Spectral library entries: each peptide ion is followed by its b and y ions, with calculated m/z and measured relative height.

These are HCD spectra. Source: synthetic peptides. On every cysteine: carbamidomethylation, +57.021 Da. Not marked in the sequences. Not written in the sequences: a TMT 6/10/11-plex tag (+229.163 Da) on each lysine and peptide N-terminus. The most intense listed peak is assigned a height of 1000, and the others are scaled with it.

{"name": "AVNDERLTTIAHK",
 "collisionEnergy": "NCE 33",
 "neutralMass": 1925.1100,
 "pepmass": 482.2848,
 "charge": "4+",
 "mz": [257.171, 292.690, 301.207, 349.232, 376.276, 390.250, 400.276, 433.264, 450.279, 457.748, 506.821, 513.335, 517.621, 564.814, 584.372, 615.338, 629.346, 671.880, 706.907, 707.399, 758.388, 813.462],
 "intensity": [750, 240, 40, 20, 670, 60, 40, 1000, 30, 20, 30, 420, 30, 50, 150, 510, 690, 330, 30, 520, 20, 10],
 "label": ["y2²⁺", "y3²⁺", "b1", "y4²⁺", "y1", "y8³⁺", "b2", "y9³⁺", "y6²⁺", "b6²⁺", "y7²⁺", "y2", "b12³⁺", "b8²⁺", "y3", "b9²⁺", "b4", "b10²⁺", "y10²⁺", "b11²⁺", "b5", "y12²⁺"]}

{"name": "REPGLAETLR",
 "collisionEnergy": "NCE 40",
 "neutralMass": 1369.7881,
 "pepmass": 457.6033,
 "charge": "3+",
 "mz": [175.119, 193.639, 258.161, 288.203, 306.687, 335.198, 386.271, 389.251, 391.740, 427.258, 428.748, 491.780, 515.314, 518.293, 542.303, 589.330, 669.388, 702.414, 759.436, 782.472, 853.509, 856.489, 982.552, 985.531, 1083.600],
 "intensity": [1000, 500, 140, 130, 50, 190, 100, 410, 180, 320, 30, 620, 50, 380, 180, 820, 90, 180, 230, 90, 50, 420, 90, 60, 20],
 "label": ["y1", "b1²⁺", "b2²⁺", "y2", "b3²⁺", "b4²⁺", "b1", "y3", "b5²⁺", "b6²⁺", "y8²⁺", "b7²⁺", "b2", "y4", "b8²⁺", "y5", "b4", "y6", "y7", "b5", "b6", "y8", "b7", "y9", "b8"]}

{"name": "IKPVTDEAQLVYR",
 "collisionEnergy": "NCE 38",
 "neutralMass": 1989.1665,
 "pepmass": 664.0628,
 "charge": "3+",
 "mz": [175.119, 338.182, 343.254, 350.760, 399.286, 437.251, 448.820, 499.344, 550.335, 556.858, 621.379, 645.838, 656.897, 678.393, 700.512, 720.927, 749.430, 777.469, 824.467, 827.003, 878.473, 908.535, 993.500, 1094.548, 1112.708, 1193.616, 1241.751, 1290.669, 1312.788],
 "intensity": [730, 170, 550, 890, 120, 130, 380, 170, 160, 1000, 700, 10, 590, 120, 130, 880, 310, 200, 390, 30, 510, 80, 150, 210, 20, 70, 30, 590, 40],
 "label": ["y1", "y2", "b1", "b2²⁺", "b3²⁺", "y3", "b4²⁺", "b5²⁺", "y4", "b6²⁺", "b7²⁺", "y11²⁺", "b8²⁺", "y5", "b2", "b9²⁺", "y6", "b10²⁺", "y12²⁺", "b11²⁺", "y7", "b12²⁺", "y8", "y9", "b6", "y10", "b7", "y11", "b8"]}

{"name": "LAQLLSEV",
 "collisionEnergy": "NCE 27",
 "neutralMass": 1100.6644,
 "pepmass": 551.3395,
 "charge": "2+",
 "mz": [118.086, 247.129, 334.161, 414.291, 447.245, 542.350, 655.434, 768.518, 855.550, 984.593],
 "intensity": [60, 90, 210, 50, 20, 500, 1000, 780, 380, 160],
 "label": ["y1", "y2", "y3", "b2", "y4", "b3", "b4", "b5", "b6", "b7"]}

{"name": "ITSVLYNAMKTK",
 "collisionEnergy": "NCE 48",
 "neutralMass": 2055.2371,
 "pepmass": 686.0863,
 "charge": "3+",
 "mz": [343.254, 376.276, 417.794, 444.302, 477.323, 483.315, 518.833, 531.334, 575.855, 630.402, 657.386, 713.928, 743.486, 790.468, 834.581, 906.550, 965.622, 1020.593, 1036.659, 1091.630, 1150.702, 1313.765],
 "intensity": [980, 850, 40, 430, 560, 50, 40, 1000, 30, 840, 40, 40, 520, 40, 120, 130, 90, 120, 80, 70, 60, 40],
 "label": ["b1", "y1", "y3²⁺", "b2", "y2", "y4²⁺", "y5²⁺", "b3", "y6²⁺", "b4", "y7²⁺", "y8²⁺", "b5", "b10²⁺", "y3", "b6", "y4", "b7", "y5", "b8", "y6", "y7"]}

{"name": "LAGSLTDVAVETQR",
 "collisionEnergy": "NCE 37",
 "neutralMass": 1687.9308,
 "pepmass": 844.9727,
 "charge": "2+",
 "mz": [175.119, 303.178, 343.254, 404.225, 414.291, 471.313, 533.268, 558.345, 632.336, 671.429, 703.373, 772.477, 802.442, 887.504, 917.469, 986.572, 1018.516, 1057.609, 1131.600, 1156.677, 1218.632, 1275.654, 1285.720, 1346.691, 1386.768, 1514.826],
 "intensity": [623, 115, 853, 475, 426, 213, 98, 394, 82, 213, 164, 115, 1000, 902, 115, 246, 148, 328, 98, 115, 82, 246, 82, 426, 33, 82],
 "label": ["y1", "y2", "b1", "y3", "b2", "b3", "y4", "b4", "y5", "b5", "y6", "b6", "y7", "b7", "y8", "b8", "y9", "b9", "y10", "b10", "y11", "y12", "b11", "y13", "b12", "b13"]}

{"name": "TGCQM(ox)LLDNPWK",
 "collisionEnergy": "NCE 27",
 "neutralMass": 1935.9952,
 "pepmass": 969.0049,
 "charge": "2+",
 "mz": [331.218, 376.276, 388.239, 548.270, 562.355, 659.408, 676.329, 773.451, 823.364, 888.478, 1001.562, 1049.532, 1164.559, 1278.602, 1561.734],
 "intensity": [145, 422, 48, 84, 60, 530, 96, 1000, 60, 181, 108, 72, 349, 108, 24],
 "label": ["b1", "y1", "b2", "b3", "y2", "y3", "b4", "y4", "b5", "y5", "y6", "b7", "b8", "b9", "b11"]}

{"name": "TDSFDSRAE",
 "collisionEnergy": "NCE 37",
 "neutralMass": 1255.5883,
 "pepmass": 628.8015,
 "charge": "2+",
 "mz": [148.060, 219.098, 331.218, 375.199, 446.245, 462.231, 519.756, 533.277, 555.275, 577.258, 680.345, 724.326, 795.372, 811.358, 882.404, 926.385],
 "intensity": [50, 60, 50, 20, 220, 1000, 150, 130, 30, 30, 120, 20, 810, 270, 60, 70],
 "label": ["y1", "y2", "b1", "y3", "b2", "y4", "b7²⁺", "b3", "b8²⁺", "y5", "b4", "y6", "b5", "y7", "b6", "y8"]}

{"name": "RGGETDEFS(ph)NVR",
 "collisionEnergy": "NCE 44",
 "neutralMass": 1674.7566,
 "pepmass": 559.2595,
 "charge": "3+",
 "mz": [175.119, 193.639, 222.150, 250.661, 274.187, 278.118, 315.182, 365.706, 386.271, 388.230, 423.219, 487.741, 500.314, 561.275, 629.357, 730.405, 845.431, 974.474],
 "intensity": [740, 60, 20, 30, 90, 20, 120, 60, 30, 70, 1000, 230, 30, 60, 50, 30, 130, 40],
 "label": ["y1", "b1²⁺", "b2²⁺", "b3²⁺", "y2", "y4²⁺", "b4²⁺", "b5²⁺", "b1", "y3", "b6²⁺", "b7²⁺", "b3", "b8²⁺", "b4", "b5", "b6", "b7"]}

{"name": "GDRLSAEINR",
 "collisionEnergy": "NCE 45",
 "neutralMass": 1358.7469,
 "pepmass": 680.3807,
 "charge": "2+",
 "mz": [175.119, 287.192, 289.162, 379.722, 402.219, 415.240, 479.761, 531.289, 536.303, 558.320, 593.325, 602.326, 689.358, 758.436, 802.442, 829.473, 958.516],
 "intensity": [1000, 80, 110, 40, 310, 50, 500, 60, 50, 140, 110, 180, 170, 30, 250, 60, 260],
 "label": ["y1", "b1", "y2", "b5²⁺", "b2", "b6²⁺", "b7²⁺", "y4", "b8²⁺", "b3", "b9²⁺", "y5", "y6", "b5", "y7", "b6", "b7"]}

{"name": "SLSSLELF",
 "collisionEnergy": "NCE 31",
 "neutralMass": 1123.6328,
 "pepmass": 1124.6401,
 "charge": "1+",
 "mz": [317.202, 430.286, 517.318, 604.350, 717.434, 846.477, 959.561],
 "intensity": [130, 170, 200, 350, 320, 1000, 440],
 "label": ["b1", "b2", "b3", "b4", "b5", "b6", "b7"]}

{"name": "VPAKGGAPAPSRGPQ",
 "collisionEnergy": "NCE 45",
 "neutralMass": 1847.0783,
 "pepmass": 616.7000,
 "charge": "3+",
 "mz": [147.076, 244.129, 301.151, 321.172, 329.239, 427.797, 456.308, 457.252, 484.818, 497.328, 520.337, 544.284, 568.863, 604.382, 641.337, 676.386, 711.904, 760.431, 809.426, 937.485, 994.506, 1039.666, 1519.854],
 "intensity": [260, 480, 170, 30, 1000, 40, 20, 60, 130, 40, 360, 40, 50, 190, 330, 80, 80, 500, 410, 80, 220, 30, 30],
 "label": ["y1", "y2", "y3", "y6²⁺", "b1", "b4²⁺", "b5²⁺", "y4", "b6²⁺", "b3", "b7²⁺", "y5", "b8²⁺", "b9²⁺", "y6", "y12²⁺", "y13²⁺", "y14²⁺", "y8", "y10", "y11", "b7", "y14"]}

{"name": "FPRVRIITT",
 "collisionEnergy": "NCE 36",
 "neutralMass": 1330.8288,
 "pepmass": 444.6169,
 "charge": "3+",
 "mz": [120.066, 221.113, 315.700, 365.234, 443.285, 478.306, 499.827, 556.369, 603.382, 702.451, 729.461],
 "intensity": [1000, 322, 464, 36, 536, 571, 322, 143, 71, 214, 71],
 "label": ["y1", "y2", "b3²⁺", "b4²⁺", "b5²⁺", "y8²⁺", "b6²⁺", "b7²⁺", "y5", "y6", "b4"]}

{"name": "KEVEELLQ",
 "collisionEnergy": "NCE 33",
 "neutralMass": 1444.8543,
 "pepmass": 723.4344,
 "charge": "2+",
 "mz": [147.076, 260.160, 472.794, 537.316, 587.428, 593.858, 650.400, 716.471, 815.539, 944.582, 1073.624, 1186.708, 1299.792],
 "intensity": [200, 140, 120, 700, 20, 1000, 660, 20, 20, 30, 80, 100, 50],
 "label": ["y1", "y2", "b4²⁺", "b5²⁺", "b1", "b6²⁺", "b7²⁺", "b2", "b3", "b4", "b5", "b6", "b7"]}